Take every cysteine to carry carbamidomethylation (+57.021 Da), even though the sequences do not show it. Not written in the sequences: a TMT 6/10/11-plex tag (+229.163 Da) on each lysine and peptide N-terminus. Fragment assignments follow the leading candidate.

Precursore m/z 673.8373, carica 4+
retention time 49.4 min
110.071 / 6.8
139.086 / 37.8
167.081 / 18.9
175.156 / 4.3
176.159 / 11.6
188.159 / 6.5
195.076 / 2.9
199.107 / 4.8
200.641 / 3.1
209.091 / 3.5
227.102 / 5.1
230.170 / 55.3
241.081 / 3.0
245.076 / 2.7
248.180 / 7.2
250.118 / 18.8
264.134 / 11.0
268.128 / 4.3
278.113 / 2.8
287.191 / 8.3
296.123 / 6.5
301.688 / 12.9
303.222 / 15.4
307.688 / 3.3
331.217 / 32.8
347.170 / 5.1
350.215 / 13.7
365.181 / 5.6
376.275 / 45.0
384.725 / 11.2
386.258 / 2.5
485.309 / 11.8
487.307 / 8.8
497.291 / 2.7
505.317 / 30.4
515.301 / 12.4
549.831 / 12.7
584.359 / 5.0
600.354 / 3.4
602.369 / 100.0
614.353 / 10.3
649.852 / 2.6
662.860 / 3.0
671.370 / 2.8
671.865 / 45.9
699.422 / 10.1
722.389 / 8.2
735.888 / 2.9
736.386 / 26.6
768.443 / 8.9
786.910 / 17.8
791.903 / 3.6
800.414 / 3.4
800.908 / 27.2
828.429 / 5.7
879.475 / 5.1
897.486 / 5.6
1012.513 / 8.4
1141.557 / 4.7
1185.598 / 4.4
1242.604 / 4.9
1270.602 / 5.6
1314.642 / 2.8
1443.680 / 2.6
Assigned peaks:
y1: 376.28
y2: 505.32
y3: 602.37
y3^2: 301.69
y4: 699.42
y4^2: 350.22
b1: 331.22
b3: 515.30
b5^2: 485.31
b6^2: 549.83
b7^2: 614.35
b8^2: 671.87
b9^2: 736.39
b10^2: 800.91
y3-18: 584.36
y5-98: 768.44
y5-98^2: 384.73
y6-98: 897.49
b3-18: 497.29
b8-18^2: 662.86
b10-18^2: 791.90
a1: 303.22
a3: 487.31
int EP-28: 199.11
int EP-18: 209.09
int EP: 227.10
int ED: 245.08
int PKEED: 828.43
tag ion: 230.17
Top hit: TPSPKEEDEEPES[Phospho]PPEK
Confidence in the match: 99%
PTMs: phosphorylation on S13
Formula: C105[13C]12H186N22[15N]3O44P
Precursor mass error: +2.4 ppm
Share of listed intensity explained: 68%
Backbone bonds with an ion: 12 of 16
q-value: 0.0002
Protein match: Nuclear ubiquitous casein and cyclin-dependent kinase substrate 1 (NUCKS1, Q9H1E3)
Organism: Homo sapiens
Precursor neutral mass: 2691.320 Da
Order not shown by the fragments: P2-S3, P4-K5, P11-S13

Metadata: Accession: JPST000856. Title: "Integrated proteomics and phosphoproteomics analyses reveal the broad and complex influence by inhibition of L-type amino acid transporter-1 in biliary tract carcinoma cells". Organism: Homo sapiens. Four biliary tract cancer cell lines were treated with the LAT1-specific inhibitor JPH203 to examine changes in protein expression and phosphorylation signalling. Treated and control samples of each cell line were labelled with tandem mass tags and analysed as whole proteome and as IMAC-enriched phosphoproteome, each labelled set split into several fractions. Proteins were digested with trypsin. MS/MS acquired on Q Exactive.